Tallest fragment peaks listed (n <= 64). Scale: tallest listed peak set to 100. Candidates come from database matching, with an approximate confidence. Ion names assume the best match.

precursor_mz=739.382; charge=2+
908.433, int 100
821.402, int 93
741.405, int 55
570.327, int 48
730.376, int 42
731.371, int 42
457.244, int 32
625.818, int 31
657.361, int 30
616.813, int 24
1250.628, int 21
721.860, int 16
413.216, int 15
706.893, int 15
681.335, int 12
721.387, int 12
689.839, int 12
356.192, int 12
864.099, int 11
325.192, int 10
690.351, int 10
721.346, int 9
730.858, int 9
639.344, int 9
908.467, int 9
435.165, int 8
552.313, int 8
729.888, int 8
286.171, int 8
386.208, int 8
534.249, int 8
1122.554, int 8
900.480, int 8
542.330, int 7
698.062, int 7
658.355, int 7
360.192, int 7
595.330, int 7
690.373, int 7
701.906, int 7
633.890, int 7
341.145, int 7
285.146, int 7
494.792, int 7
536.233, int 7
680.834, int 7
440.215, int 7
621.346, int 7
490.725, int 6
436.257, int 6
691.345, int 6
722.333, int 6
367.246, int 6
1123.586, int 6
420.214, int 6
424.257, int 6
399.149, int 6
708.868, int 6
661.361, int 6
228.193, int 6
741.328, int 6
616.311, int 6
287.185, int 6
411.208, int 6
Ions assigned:
m/z 552.313: y4
m/z 821.402: y7 +PGD
m/z 411.208: y7++
m/z 908.433: y8 +S
m/z 1122.554: y10 +TL
m/z 1250.628: y11 +Q
m/z 625.818: y11++
m/z 689.839: y12++ +Q
m/z 356.192: b3 +VQQ
m/z 457.244: b4 +T
m/z 570.327: b5 +L
m/z 657.361: b6 +S
m/z 616.813: y11-H2O++
m/z 680.834: y12-H2O++
m/z 681.335: y12-NH3++
m/z 440.215: b4-NH3
m/z 639.344: b6-H2O
m/z 542.330: a5
m/z 730.376: precursor-H2O++
m/z 730.858: precursor-NH3++
m/z 399.149: internal PGDE
Putative peptide: VQQTLSPGDELYK
Probability: 99%
Explained intensity: 55%
Cleavages seen: 7 of 12
Protein match: Peptidoglycan recognition protein 1 (PGLYRP1, Q8SPP7)
Residues: 167-179
Taxon: Bos taurus
Observed mass: 1476.749 Da
Termini: one end was not made by the enzyme
Stretches of unproven order: P7-D9, E10-K13

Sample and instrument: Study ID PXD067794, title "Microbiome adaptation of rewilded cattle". The sample was taken from Bos taurus. The protease here was trypsin. The spectra were recorded on timsTOF Pro.